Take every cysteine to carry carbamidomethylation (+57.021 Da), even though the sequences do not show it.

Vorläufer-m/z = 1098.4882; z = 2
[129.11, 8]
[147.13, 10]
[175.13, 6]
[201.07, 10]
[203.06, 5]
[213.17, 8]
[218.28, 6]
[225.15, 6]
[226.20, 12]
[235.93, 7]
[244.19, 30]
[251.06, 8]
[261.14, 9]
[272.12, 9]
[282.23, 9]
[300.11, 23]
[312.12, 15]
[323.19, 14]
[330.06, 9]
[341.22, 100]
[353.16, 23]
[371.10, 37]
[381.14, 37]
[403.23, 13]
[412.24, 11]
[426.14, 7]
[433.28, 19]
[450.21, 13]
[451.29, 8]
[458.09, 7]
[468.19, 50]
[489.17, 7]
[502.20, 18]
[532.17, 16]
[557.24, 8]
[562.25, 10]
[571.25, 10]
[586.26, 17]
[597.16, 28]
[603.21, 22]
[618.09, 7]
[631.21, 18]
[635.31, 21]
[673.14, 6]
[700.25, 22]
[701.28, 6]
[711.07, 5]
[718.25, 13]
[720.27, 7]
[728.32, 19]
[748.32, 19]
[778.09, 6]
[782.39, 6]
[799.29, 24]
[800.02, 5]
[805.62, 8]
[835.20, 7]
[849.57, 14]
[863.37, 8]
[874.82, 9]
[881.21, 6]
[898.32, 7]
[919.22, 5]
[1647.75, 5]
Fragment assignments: {"y3": 341.22, "y2": 244.19, "b6": 635.31, "b7": 748.32, "y6": 586.26, "y3-H2O": 323.19, "b15^2": 849.57, "y2-H2O": 226.20, "y4": 412.24, "y1": 147.13, "y1-H2O": 129.11, "y16-H2O^2": 898.32, "a7": 720.27}
Candidate peptides:
- DAPVDHLGTEHCYDSSAPPK - almost certain
Modified residues: only the fixed ones; Molecular formula: C93H138N26O34S; Precursor error: +1.3 ppm; Share of listed intensity explained: 29%; Cleavages seen: 8 of 19; Measured neutral mass: 2194.962 Da; Residues whose order the peaks leave open: D1-H6, G8-D14

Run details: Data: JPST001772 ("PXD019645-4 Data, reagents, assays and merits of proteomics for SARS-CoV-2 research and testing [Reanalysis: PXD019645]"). Digestion enzyme: trypsin. Instrument for these spectra: Orbitrap Fusion Lumos. The fragment scans are low resolution (about ±0.5 m/z).